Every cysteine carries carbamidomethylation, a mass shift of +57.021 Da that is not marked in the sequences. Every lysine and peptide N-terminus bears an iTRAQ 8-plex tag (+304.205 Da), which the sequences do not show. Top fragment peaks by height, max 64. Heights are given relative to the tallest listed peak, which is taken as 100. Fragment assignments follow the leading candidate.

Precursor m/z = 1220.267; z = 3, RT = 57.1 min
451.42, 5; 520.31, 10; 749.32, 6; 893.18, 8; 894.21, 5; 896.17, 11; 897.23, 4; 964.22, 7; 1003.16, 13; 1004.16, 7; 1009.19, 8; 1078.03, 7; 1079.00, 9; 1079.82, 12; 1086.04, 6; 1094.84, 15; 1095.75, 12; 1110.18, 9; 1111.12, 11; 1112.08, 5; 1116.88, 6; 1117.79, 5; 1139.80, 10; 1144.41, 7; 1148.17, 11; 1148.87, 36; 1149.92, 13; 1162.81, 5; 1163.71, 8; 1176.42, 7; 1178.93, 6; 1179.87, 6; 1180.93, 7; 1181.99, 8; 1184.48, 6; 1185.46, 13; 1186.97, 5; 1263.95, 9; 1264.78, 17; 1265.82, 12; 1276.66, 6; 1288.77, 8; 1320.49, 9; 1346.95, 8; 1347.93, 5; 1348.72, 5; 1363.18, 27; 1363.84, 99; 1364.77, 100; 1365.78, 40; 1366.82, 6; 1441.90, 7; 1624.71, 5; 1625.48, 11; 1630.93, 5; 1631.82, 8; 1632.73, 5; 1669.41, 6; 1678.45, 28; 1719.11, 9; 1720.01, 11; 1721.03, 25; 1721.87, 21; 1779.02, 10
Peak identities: 451.42 -> y1 +K; 1116.88 -> y6; 1288.77 -> y8 +AT; 1148.87 -> y17^2; 1264.78 -> b9; 1363.84 -> b10 +V; 1630.93 -> b13 +PGL; 1139.80 -> y17-H2O^2; 1117.79 -> y6 M+1; 1265.82 -> b9 M+1; 1364.77 -> b10 M+1
Best hit: M(+15.99)NTLLANGEVPGLFEGDEYATLM(+31.99)TQCK
Confidence: 0.40
Precursor neutral mass: 3657.779 Da

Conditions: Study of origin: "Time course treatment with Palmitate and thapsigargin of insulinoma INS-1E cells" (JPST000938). Taxon: Rattus rattus. Recorded for this sample: material: INS-1E insulinoma cells; strain: INS-1E. The sample was digested using trypsin. Fragment spectra were generated by CID and measured on LTQ Orbitrap Velos. Fragment tolerance: 0.5 m/z.